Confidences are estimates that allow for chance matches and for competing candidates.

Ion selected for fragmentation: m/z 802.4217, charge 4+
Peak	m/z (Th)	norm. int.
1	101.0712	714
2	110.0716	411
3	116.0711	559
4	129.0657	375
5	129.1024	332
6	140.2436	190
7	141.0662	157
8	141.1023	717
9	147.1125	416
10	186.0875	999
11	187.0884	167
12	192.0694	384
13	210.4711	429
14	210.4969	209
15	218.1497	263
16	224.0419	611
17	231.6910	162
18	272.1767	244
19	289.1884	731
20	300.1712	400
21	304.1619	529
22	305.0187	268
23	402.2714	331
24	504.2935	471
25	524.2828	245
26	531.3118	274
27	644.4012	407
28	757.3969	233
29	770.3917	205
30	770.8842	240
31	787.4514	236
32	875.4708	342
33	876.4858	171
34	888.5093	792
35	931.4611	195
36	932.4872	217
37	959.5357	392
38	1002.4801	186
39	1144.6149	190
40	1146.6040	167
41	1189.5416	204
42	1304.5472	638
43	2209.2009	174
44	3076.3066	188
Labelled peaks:
- y1 +K, 147.1125
- y2 +A, 218.1497
- y3 +A, 289.1884
- y4 +I, 402.2714
- y5 +E, 531.3118
- y6 +I, 644.4012
- y7 +E[Methyl], 787.4514
- y8 +T, 888.5093
- y9 +A, 959.5357
- y11 +GQ, 1144.6149
- b4, 504.2935
- b8, 931.4611
- b13++, 770.3917
- b15++ +PL, 875.4708
- b17++ +GG, 932.4872
- y1-H2O, 129.1024
- internal GGA, 186.0875
- internal PLGGAQ, 524.2828
- imm(Q), 101.0712
- imm(H), 110.0716
- internal GGA isotope, 187.0884
Match: RYALPNSEVMIHQPLGGAQGQATE[Methyl]IEIAAK
ID confidence: very likely, 90%
Runners-up: nothing close
Modified residues: methylation on E24
Molecular formula: C140H228N40O44S
Calculated monoisotopic mass: 3205.6554 Da
Error: +0.7 ppm
Explained intensity: 53%
Protein match: ATP-dependent Clp protease proteolytic subunit (clpP, P80244)
Observed mass: 3205.658 Da
Order not shown by the fragments: R1-L4, P5-E8, V9-Q13, P14-L15, A18-Q19, G20-Q21

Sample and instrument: Organism of origin: Bacillus subtilis subsp. subtilis str. 168. The sample: strain: 168. Proteins were proteolysed with trypsin. The experiment used Q Exactive as its mass spectrometer.